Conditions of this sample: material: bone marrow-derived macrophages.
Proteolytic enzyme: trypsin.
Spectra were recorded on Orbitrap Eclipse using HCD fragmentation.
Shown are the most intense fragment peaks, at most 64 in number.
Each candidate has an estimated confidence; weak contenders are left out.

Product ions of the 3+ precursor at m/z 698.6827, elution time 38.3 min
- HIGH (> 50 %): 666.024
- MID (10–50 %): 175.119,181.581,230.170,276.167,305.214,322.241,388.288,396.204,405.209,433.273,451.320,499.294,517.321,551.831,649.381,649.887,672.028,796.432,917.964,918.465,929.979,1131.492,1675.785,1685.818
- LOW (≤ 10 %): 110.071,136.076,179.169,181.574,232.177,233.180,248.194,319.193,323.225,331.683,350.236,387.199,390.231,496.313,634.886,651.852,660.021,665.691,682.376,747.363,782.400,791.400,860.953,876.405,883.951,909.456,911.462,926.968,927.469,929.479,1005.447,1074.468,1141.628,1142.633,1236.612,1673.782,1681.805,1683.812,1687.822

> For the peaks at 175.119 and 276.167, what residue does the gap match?
A difference of 101.048 is observed; it matches threonine (T), residue mass 101.048.

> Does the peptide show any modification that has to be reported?
Yes, it bears a TMTpro tag on the N-terminus, a TMTpro tag on K2 and phosphorylation on S4.

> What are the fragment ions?
175.119 = y1+, 276.167 = y2+, 305.214 = cleaved tag, 387.199 = y3-H2O+, 405.209 = y3+, 433.273 = b1+, 496.313 = b4-H3PO4++, 666.024 = prec-H3PO4+++, 682.376 = b7-H3PO4++, 747.363 = y6+, 782.400 = y11-H3PO4++, 796.432 = b9-H3PO4++, 860.953 = b10-H3PO4++, 876.405 = y7+, 1005.447 = y8+, 1074.468 = y9-H3PO4+, 1131.492 = y10-H3PO4+

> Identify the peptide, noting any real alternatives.
(tmtpro)-QK(tmtpro)GS(ph)EENLDETR
Confidence: firm, 99%